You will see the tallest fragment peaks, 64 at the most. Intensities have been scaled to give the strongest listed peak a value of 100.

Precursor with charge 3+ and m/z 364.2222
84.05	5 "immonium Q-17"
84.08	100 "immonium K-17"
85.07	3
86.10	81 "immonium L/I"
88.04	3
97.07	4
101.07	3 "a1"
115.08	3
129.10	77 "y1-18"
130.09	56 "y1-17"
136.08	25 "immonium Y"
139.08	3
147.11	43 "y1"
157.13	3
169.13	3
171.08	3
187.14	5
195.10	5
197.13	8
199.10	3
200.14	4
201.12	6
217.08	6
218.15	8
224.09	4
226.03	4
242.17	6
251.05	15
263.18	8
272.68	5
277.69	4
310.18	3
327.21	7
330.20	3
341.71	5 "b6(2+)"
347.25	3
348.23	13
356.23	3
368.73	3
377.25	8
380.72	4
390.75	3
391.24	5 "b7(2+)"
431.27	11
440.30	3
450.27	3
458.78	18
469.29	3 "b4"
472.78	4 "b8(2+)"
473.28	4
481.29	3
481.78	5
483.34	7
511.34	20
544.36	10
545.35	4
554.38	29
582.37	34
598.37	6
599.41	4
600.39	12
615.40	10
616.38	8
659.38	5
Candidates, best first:
#1 QLRARGVYK - good, 95%
Modified residues: none
Molecular formula: C48H83N17O12
Mass error: +3.7 ppm
Explained intensity: 52%
Cleavages seen: 4 of 8
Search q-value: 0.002
Species: Nitrospira moscoviensis
Measured neutral mass: 1089.645 Da
Order not shown by the fragments: Q1-A4, R5-G6

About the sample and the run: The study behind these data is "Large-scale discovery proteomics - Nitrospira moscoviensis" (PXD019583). The sample was obtained from Nitrospira moscoviensis. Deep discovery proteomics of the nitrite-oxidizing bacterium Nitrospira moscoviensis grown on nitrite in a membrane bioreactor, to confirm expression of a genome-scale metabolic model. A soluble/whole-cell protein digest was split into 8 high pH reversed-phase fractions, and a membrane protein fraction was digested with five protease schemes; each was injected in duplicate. Experimental condition: strain: M-1; genome: NZ_CP011801.1; material: cells; medium: NOB mineral salts medium with nitrite; setting: membrane bioreactor, steady state; extract: membrane protein fraction (DDM solubilised). Protease for the digest: trypsin. The instrument was Q Exactive.